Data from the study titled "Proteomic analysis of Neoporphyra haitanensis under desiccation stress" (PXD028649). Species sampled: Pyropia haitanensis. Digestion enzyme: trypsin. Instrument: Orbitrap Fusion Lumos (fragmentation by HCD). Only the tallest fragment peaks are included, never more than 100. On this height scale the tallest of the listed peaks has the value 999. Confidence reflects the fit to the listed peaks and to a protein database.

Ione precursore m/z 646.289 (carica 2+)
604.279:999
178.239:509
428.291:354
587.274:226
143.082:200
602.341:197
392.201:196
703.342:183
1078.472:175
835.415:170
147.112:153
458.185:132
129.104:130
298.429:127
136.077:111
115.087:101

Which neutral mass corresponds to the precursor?
1290.563 Da, from (m/z − 1.00728) × 2.

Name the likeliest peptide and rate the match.
AAADEMVPDMNK (0.99)

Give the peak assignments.
604.279 = y5, 143.082 = b2, 392.201 = y3, 703.342 = y6, 1078.472 = y9, 147.112 = y1, 458.185 = b5, 129.104 = y1-H2O, 115.087 = a2

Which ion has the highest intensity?
The peak at m/z 604.279 is assigned to y5, which represents the last 5 residues (PDMNK), charge 1+.